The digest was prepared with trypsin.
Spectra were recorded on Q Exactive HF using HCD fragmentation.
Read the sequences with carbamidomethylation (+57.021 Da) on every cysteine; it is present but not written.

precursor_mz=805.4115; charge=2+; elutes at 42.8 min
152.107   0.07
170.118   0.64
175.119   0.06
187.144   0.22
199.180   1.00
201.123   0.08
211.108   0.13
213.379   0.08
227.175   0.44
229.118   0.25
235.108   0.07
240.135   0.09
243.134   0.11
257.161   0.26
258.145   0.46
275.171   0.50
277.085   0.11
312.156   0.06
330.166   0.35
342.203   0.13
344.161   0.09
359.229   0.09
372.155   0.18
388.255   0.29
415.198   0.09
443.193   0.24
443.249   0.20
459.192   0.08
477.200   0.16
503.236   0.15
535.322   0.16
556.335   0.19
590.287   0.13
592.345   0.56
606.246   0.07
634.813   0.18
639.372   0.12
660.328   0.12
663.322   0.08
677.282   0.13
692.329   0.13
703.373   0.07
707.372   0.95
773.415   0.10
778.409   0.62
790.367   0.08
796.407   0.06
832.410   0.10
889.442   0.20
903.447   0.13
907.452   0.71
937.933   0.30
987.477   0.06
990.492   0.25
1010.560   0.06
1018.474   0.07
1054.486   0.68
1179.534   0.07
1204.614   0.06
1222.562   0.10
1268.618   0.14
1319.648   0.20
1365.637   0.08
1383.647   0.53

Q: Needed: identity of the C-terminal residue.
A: Lysine, symbol K.

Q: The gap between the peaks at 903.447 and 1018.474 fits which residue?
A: Observed difference: 115.027. Matching residue: aspartate (D). Residue mass: 115.027.

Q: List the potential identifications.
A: ILDK(hib)M(ox)EADGFIQK (probable)

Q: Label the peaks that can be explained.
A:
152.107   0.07 unassigned
170.118   0.64 unassigned
175.119   0.06 unassigned
187.144   0.22 unassigned
199.180   1.00 a2
201.123   0.08 internal LD-28
211.108   0.13 unassigned
213.379   0.08 unassigned
227.175   0.44 b2
229.118   0.25 internal LD
235.108   0.07 unassigned
240.135   0.09 unassigned
243.134   0.11 unassigned
257.161   0.26 y2-18
258.145   0.46 y2-17
275.171   0.50 y2
277.085   0.11 internal M(ox)E
312.156   0.06 unassigned
330.166   0.35 internal DK(hib)
342.203   0.13 b3
344.161   0.09 unassigned
359.229   0.09 unassigned
372.155   0.18 unassigned
388.255   0.29 y3
415.198   0.09 unassigned
443.193   0.24 unassigned
443.249   0.20 internal LDK(hib)
459.192   0.08 unassigned
477.200   0.16 internal DK(hib)M(ox)
503.236   0.15 unassigned
535.322   0.16 y4
556.335   0.19 b4
590.287   0.13 internal LDK(hib)M(ox)
592.345   0.56 y5
606.246   0.07 internal DK(hib)M(ox)E
634.813   0.18 y10^2+
639.372   0.12 b5-64
660.328   0.12 y11-64^2+
663.322   0.08 unassigned
677.282   0.13 unassigned
692.329   0.13 y11^2+
703.373   0.07 b5
707.372   0.95 y6
773.415   0.10 precursor-64^2+
778.409   0.62 y7
790.367   0.08 unassigned
796.407   0.06 precursor-18^2+
832.410   0.10 b6
889.442   0.20 y8-18
903.447   0.13 b7
907.452   0.71 y8
937.933   0.30 unassigned
987.477   0.06 unassigned
990.492   0.25 y9-64
1010.560   0.06 unassigned
1018.474   0.07 b8
1054.486   0.68 y9
1179.534   0.07 unassigned
1204.614   0.06 y10-64
1222.562   0.10 b10
1268.618   0.14 y10
1319.648   0.20 y11-64
1365.637   0.08 y11-18
1383.647   0.53 y11

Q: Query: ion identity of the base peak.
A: mz=199.180; ion=a2; description=the first 2 residues (IL), charge 1+, minus CO

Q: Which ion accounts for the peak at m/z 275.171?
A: The peak at m/z 275.171 comes from y2, that is, the last 2 residues (QK), charge 1+.

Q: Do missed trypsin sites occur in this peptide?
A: None present.